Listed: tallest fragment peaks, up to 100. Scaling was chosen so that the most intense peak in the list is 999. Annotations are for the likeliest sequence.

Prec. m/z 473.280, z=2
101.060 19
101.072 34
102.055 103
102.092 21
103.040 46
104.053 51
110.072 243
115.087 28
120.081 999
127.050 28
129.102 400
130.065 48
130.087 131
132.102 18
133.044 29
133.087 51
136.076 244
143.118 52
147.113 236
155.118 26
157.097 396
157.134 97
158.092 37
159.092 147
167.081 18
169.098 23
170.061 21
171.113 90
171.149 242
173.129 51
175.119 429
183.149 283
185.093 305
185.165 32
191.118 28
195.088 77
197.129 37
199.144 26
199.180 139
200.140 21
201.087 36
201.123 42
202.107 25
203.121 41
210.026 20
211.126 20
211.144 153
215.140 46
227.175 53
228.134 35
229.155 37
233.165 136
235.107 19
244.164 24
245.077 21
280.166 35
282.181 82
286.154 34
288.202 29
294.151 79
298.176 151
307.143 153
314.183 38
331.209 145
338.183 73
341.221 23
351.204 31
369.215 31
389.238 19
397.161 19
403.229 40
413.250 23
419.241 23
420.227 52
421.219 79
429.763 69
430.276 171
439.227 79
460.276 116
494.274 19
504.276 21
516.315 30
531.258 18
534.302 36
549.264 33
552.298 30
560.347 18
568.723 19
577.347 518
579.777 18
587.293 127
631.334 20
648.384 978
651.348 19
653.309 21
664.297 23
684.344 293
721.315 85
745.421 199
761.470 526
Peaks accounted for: 120.081 imm. F, 157.097 a2, 158.092 y1-NH3, 167.081 b2-H2O, 175.119 y1, 183.149 int. PL-CO, 185.093 b2, 211.144 int. PL, 280.166 b3-H2O, 282.181 int. PLA, 298.176 b3, 314.183 y3-NH3, 331.209 y3, 341.221 a4, 351.204 b4-H2O, 369.215 b4, 413.250 y4-NH3, 429.763 y8^2, 430.276 y4, 577.347 y5, 648.384 y6, 761.470 y7
Assignment: SPLAFVGVR, firm, 99%
Modified residues: none
Molecular formula: C44H72N12O11
Monoisotopic mass: 944.5444 Da
Intensity explained: 51%
Protein match: Cytochrome b5 heme-binding domain-containing protein (Tb05.30H13.920, Q57VA0)
Protein positions: 66-74
Taxon: Trypanosoma brucei
Neutral mass: 944.545 Da
Order taken from the database: G7-V8

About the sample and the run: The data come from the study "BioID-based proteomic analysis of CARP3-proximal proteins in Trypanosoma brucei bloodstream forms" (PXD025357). Organism(s): Trypanosoma brucei. Experimental condition: material: cells; time: bloodstream form. The protease used was trypsin. Note that the instrument was Q Exactive. These are deconvoluted peaks, so an ion of higher charge, the precursor included, can appear at its 1+ m/z.